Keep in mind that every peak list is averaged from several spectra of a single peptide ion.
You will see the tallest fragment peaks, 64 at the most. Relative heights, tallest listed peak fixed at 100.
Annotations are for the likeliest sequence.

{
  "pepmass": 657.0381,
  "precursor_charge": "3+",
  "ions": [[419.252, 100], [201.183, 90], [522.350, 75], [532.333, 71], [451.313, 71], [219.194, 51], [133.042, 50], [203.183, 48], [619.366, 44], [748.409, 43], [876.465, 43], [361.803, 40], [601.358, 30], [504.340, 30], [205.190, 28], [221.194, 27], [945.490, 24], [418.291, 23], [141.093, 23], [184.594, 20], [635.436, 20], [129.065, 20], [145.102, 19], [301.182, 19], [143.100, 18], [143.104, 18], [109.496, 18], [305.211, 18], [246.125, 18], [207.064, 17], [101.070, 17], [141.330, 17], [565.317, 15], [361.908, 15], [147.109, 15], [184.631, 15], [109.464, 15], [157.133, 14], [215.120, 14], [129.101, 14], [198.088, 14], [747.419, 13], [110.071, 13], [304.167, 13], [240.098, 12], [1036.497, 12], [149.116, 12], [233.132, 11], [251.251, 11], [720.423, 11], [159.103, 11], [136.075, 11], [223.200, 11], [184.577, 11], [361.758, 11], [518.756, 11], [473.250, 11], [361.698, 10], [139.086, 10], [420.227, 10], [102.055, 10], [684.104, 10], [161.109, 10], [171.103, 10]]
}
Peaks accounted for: 451.313 = y1 +K[iTRAQ8plex], 522.350 = y2 +A, 635.436 = y3 +L, 419.252 = b1 +[iTRAQ8plex]-N, 532.333 = b2 +L, 619.366 = b3 +S, 748.409 = b4 +Q[Deamidated], 876.465 = b5 +Q, 1036.497 = b6 +C[Carbamidomethyl], 601.358 = b3-H2O, 504.340 = a2, 720.423 = a4, 101.070 = Q immonium, 133.042 = C(cam) immonium, 305.211 = cleaved tag
Assignment: [iTRAQ8plex]-NLSQ[Deamidated]QC[Carbamidomethyl]LNALAK[iTRAQ8plex]
How sure: fair, 70%
Close rivals: [iTRAQ8plex]-NLSQQ[Deamidated]C[Carbamidomethyl]LNALAK[iTRAQ8plex], speculative, 30%

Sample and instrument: Biological source: Arabidopsis thaliana. Which fragmentation method? HCD.